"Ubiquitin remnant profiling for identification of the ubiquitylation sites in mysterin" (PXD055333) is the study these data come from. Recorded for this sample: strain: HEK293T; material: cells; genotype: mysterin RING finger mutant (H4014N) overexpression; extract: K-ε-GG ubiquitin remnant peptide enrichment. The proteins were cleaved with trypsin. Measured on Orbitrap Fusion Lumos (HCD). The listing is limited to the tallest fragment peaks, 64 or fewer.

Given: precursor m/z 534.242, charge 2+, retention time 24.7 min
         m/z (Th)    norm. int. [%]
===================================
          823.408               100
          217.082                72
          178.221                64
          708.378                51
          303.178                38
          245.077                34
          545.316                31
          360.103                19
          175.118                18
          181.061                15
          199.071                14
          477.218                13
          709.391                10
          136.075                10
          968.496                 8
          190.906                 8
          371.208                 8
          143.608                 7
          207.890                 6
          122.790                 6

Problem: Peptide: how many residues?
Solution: Peptide length = 7 residues.

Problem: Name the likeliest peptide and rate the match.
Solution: DEDYK(gg)QR (secure)

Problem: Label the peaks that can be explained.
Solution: 175.12 is y1 +R, 303.18 is y2 +Q, 545.32 is y3 +K(gg), 708.38 is y4 +Y, 823.41 is y5 +D, 245.08 is b2 +DE, 360.10 is b3 +D, 217.08 is a2, 136.08 is imm. Y

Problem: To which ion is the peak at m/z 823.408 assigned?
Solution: m/z 823.408 represents y5, namely the last 5 residues (DYKQR), charge 1+.